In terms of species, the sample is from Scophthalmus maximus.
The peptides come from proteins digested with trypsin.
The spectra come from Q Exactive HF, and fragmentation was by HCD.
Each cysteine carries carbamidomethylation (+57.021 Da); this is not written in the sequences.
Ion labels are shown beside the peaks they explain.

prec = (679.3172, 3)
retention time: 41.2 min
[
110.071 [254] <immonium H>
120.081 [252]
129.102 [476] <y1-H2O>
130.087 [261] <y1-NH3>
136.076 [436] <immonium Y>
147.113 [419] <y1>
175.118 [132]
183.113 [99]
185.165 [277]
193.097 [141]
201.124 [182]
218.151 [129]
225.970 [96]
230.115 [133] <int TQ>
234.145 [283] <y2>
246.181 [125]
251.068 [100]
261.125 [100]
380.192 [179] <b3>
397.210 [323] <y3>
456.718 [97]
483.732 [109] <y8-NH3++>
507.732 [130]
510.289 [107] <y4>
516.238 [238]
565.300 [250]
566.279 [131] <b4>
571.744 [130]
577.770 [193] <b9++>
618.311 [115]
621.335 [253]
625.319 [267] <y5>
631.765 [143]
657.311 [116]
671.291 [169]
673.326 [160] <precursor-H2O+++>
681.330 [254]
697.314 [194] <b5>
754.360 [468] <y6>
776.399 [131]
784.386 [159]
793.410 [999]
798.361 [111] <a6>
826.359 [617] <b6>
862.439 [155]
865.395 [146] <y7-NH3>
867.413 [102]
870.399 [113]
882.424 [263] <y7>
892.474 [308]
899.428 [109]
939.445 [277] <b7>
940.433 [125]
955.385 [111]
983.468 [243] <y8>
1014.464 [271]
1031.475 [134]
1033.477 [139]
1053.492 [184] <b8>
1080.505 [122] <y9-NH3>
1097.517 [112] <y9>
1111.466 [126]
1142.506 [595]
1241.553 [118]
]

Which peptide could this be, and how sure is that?
LEHWMELNTQEDLYSK
Chance of being right: 99%

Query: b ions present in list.
b3, b4, b5, b6, b7, b8 and b9.

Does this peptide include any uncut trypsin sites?
Zero missed sites.